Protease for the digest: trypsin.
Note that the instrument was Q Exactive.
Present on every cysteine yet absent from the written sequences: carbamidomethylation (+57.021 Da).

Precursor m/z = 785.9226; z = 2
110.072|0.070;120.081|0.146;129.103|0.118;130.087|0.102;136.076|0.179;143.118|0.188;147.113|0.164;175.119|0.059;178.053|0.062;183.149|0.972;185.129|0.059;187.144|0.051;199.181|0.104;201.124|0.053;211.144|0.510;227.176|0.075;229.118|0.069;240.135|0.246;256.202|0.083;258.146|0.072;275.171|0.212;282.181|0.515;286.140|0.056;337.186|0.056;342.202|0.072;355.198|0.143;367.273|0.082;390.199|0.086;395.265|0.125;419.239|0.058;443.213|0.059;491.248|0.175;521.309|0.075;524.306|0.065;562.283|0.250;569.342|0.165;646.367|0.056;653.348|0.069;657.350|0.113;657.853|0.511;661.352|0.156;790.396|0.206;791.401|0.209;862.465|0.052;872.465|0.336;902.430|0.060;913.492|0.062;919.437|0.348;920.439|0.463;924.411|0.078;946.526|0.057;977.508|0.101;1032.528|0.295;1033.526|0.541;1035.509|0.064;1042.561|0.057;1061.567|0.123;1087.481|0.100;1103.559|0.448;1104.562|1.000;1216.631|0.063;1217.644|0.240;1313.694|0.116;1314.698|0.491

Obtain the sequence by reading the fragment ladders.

The precursor at m/z 785.9226, charge 2+, has a neutral mass of 1569.831 Da.

y series, read from the C-terminus, starting from water plus a proton (19.018):
y1 147.113: +128.095 = K
y(n) 275.171: +128.058 = perhaps Q, or A + G (order unknown)
y(n) 390.199: +115.028 = D
y(n) 491.248: +101.049 = T
y(n) 562.283: +71.035 = A
y(n) 661.352: +99.069 = V
y(n) 790.396: +129.044 = E
y(n) 919.437: +129.041 = E
y(n) 1032.528: +113.091 = L/I
y(n) 1103.559: +71.031 = A
y(n) 1216.631: +113.072 = L/I
y(n) 1313.694: +97.063 = P
Taking the last y ion from MH+ leaves 257.14 = perhaps E + K, or R + T (order unknown)

The b-ion series, read from the N-terminus, with a start of 1.007 (one proton):
b(n) 258.146: +257.139 = perhaps E + K, or R + T (order unknown)
b(n) 355.198: +97.052 = P

Sequence with mass gaps: [257.139 Da]PLALEEVATD[128.058 Da]K. I and L are not distinguished.

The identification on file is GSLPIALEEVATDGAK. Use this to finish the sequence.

257.139 Da is GSL, whose residues add up to 257.138.
128.058 Da is GA, whose residues add up to 128.059.
Calculated mass 1569.825 Da; observed 1569.831 Da.

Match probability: 99%
Fragment annotation: 282.181 internal PIA; 1103.559 y11; 919.437 y9; 1032.528 y10; 562.283 y6; 240.135 b3-H2O; 275.171 y3; 791.401 y8 13C; 790.396 y8; 491.248 y5; 147.113 y1; 661.352 y7; 355.198 b4; 395.265 internal LPIA; 129.103 y1-H2O; 1313.694 y13; 657.350 y13 2+; 130.087 y1-NH3; 390.199 y4; 521.309 b6-H2O; 258.146 b3; 653.348 internal PIALEE; 524.306 internal PIALE; 1216.631 y12; 443.213 internal ALEE; 337.186 b4-H2O; 201.124 y2-NH3